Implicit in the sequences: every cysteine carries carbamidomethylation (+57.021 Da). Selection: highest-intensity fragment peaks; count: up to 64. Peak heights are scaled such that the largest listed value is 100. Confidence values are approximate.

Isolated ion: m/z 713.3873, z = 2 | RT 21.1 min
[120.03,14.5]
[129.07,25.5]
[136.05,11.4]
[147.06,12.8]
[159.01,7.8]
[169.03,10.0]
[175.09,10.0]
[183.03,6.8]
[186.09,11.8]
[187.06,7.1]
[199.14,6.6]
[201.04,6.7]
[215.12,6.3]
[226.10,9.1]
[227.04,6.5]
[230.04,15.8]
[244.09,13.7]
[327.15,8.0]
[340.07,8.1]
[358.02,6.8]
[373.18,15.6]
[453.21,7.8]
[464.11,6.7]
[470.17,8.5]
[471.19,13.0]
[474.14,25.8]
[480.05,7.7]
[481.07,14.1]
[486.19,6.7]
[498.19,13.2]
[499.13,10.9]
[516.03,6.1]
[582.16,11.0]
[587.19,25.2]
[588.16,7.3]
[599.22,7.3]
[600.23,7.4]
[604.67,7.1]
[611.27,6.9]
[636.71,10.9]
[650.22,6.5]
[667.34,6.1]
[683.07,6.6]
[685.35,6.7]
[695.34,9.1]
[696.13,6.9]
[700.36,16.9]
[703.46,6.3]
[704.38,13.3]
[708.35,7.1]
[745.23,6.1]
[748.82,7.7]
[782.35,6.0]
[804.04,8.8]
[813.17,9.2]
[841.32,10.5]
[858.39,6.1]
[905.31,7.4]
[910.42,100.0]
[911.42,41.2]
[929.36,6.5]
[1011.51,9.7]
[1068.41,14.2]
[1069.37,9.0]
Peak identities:
175.09  y1
373.18  y3
474.14  y4
587.19  y5
700.36  y6
910.42  y8
1011.51  y9
1068.41  y10
230.04  b3
358.02  b4
516.03  b6
340.07  b4-H2O
498.19  b6-H2O
708.35  b8-H2O
704.38  precursor-H2O²⁺
588.16  y5 13C
911.42  y8 13C
1069.37  y10 13C
Best candidate: GGDQGTPLIITPTR
Confidence: near certain, 99%
Modified residues: none
Molecular formula: C61H104N18O21
Precursor error: -1.6 ppm
Cleavages seen: 9 of 13
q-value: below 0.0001
From protein: Smrter, isoform G (Smr, M9PGZ8)
Organism: Drosophila melanogaster
Measured neutral mass: 1424.760 Da
Stretches of unproven order: G1-D3, P7-L8, P12-T13

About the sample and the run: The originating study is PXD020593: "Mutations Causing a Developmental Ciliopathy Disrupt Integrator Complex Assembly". Species in the dataset: Drosophila melanogaster and Homo sapiens. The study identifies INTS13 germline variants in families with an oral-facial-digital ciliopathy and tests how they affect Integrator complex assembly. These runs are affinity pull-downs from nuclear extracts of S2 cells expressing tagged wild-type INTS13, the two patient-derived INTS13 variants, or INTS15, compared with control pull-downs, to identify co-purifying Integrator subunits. Experimental condition: strain: S2. The peptides come from proteins digested with trypsin. Data were collected on Orbitrap Fusion. Fragment tolerance: 0.5 m/z.